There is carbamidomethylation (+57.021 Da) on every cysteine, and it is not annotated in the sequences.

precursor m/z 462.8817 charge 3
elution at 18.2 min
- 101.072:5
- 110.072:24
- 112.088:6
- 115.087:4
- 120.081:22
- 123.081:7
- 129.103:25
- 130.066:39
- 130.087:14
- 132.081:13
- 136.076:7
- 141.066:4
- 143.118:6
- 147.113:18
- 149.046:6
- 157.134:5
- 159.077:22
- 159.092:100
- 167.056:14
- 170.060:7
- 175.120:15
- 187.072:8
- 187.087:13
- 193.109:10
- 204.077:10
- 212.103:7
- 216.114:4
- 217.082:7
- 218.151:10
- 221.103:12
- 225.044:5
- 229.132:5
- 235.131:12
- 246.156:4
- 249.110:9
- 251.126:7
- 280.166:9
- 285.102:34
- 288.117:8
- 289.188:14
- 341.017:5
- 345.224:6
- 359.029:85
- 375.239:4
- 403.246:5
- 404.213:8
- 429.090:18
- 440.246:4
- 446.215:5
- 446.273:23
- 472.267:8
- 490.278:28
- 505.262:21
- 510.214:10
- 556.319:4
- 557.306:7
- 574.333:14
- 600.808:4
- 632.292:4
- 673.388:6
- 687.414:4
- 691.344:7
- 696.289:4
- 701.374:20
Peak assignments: 159.092 is imm W, 285.102 is b2, 129.103 is y1-H2O, 110.072 is imm H, 505.262 is y5, 147.113 is y1, 289.188 is y3, 130.087 is y1-NH3, 221.103 is b2-CH4SO, 510.214 is b5, 218.151 is y2, 288.117 is int(TDA), 404.213 is y4, 691.344 is y6, 446.215 is b5-CH4SO, 632.292 is b6-CH4SO, 696.289 is b6
Best hit: HM[+15.9949]PAGWWTDAAK
Conf.: confident, 99%
Modifications: oxidation on M2
Chemical formula: C63H87N17O17S
Mass error: +3.3 ppm
Cleavages seen: 8 of 11
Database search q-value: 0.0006
From protein: Putative Cytochrome c (NITMOv2_0731, A0A0K2G980)
Protein positions: 48-59
Precursor neutral mass: 1385.623 Da
Residues the ladder does not order: H1-M2, P3-G5

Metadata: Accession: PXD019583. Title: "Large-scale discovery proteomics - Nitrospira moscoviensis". Species of origin: Nitrospira moscoviensis. Sample conditions: strain: M-1; genome: NZ_CP011801.1; material: cells; medium: NOB mineral salts medium with nitrite; setting: membrane bioreactor, steady state; extract: membrane protein fraction (DDM solubilised). Protease for the digest: trypsin. What were the spectra measured on? Q Exactive.